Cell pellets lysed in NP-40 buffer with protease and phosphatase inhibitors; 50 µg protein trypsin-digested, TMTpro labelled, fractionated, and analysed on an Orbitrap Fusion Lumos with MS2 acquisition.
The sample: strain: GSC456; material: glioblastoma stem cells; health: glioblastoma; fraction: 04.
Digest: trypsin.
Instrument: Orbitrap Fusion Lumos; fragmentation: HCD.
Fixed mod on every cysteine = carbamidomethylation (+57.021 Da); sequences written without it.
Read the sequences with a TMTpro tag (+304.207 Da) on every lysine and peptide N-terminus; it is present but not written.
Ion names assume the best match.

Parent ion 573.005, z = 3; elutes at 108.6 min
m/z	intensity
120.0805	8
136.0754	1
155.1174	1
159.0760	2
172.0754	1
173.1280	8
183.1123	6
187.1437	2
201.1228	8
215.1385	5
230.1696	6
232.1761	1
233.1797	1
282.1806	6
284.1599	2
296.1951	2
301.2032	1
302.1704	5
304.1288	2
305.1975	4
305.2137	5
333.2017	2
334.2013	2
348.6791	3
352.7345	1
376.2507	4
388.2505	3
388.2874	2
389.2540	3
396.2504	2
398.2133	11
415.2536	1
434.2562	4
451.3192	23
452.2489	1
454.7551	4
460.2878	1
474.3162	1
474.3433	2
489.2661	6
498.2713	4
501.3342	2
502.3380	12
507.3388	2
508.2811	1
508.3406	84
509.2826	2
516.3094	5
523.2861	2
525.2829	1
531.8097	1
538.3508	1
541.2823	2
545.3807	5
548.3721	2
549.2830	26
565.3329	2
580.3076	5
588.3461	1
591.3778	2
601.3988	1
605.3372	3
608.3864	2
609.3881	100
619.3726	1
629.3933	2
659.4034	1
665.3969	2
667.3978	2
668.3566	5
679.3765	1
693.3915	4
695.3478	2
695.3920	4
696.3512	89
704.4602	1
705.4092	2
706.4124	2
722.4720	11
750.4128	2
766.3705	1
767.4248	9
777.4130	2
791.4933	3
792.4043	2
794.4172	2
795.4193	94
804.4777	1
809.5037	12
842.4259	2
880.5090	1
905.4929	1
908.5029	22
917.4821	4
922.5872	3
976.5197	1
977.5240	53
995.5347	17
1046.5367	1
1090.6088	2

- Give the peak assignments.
  451.32  y1
508.34  y2
609.39  y3
305.20  y3²⁺
722.47  y4
809.50  y5
922.59  y6
434.26  b1
549.28  b2
696.35  b3
795.42  b4
908.50  b5
995.53  b6
591.38  y3-H2O
296.20  y3-H2O²⁺
704.46  y4-H2O
352.73  y4-H2O²⁺
791.49  y5-H2O
396.25  y5-H2O²⁺
777.41  b4-H2O
977.52  b6-H2O
1090.61  b7-H2O
668.36  a3
767.42  a4
880.51  a5
159.08  int TG
173.13  int LS-CO
183.11  int LS-H2O
187.14  int IT-CO
201.12  int LS
215.14  int IT
284.16  int SIT-H2O
302.17  int SIT
415.25  int LSIT
120.08  immonium F
305.21  whole tag

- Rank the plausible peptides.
  EDFVLSITGK
How sure: 0.99
Other possibilities: none

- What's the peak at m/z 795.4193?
  m/z: 795.4193 | Ion: b4 | Description: the first 4 residues (EDFV), charge 1+

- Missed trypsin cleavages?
  The peptide contains none.

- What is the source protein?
  Nuclear factor 1 C-type (NFIC, P08651), residues 90 to 99.